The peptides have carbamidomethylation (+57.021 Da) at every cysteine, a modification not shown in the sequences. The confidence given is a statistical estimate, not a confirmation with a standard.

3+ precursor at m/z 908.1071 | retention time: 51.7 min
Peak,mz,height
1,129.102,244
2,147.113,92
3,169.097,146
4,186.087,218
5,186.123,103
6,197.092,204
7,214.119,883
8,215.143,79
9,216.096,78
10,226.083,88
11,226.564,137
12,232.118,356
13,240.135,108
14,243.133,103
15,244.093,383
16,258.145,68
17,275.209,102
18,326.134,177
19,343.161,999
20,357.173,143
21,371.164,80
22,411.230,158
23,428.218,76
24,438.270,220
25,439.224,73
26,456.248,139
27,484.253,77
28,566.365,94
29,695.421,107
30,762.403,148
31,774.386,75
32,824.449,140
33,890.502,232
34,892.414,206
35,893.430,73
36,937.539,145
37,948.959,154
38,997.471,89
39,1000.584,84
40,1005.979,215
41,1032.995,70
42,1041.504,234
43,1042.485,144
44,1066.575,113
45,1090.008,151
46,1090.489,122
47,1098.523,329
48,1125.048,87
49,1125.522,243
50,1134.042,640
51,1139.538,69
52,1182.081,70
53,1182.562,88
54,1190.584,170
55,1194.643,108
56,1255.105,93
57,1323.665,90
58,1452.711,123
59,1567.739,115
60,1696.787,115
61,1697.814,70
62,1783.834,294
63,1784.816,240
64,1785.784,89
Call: VNEIANANLSEDEEQELEEKYKK (0.99)
Explained intensity: 77% | Bond coverage: 21 of 22 | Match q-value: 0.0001 | Taxon: Fervidobacterium pennivorans
Fragment ions: b3 343.161; b2 214.119; y19²⁺ 1134.042; int NE 244.093; y18²⁺ 1098.523; y14 1783.834; y1-H2O 129.102; y19-NH3²⁺ 1125.522; y17²⁺ 1041.504; y3 438.270; int AN 186.087; y16²⁺ 1005.979; y14²⁺ 892.414; b2-NH3 197.092; b3-NH3 326.134; y20²⁺ 1190.584; y15²⁺ 948.959; y18-NH3²⁺ 1090.008; y7 937.539; y6 824.449; b4 456.248; y11 1452.711; y12 1567.739; y13 1696.787; y8 1066.575; int EK-H2O 240.135; y9 1194.643; y5 695.421; int EI 243.133; a2 186.123; y2 275.209; y4 566.365; y21²⁺ 1255.105; y1 147.113; y10 1323.665; y16-NH3²⁺ 997.471; b16 1785.784; int NE-H2O 226.083; y19-H2O²⁺ 1125.048; int NE-CO 216.096; b4-NH3 439.224; y17-NH3²⁺ 1032.995; y20-NH3²⁺ 1182.081; int EK 258.145

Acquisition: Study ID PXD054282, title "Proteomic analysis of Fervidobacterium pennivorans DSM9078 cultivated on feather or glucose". The sample derives from Fervidobacterium pennivorans DSM 9078. Conditions of this sample: strain: DSM 9078; genome: CP003260. Peptides were generated by digestion with trypsin. Instrument used: Orbitrap Exploris 480.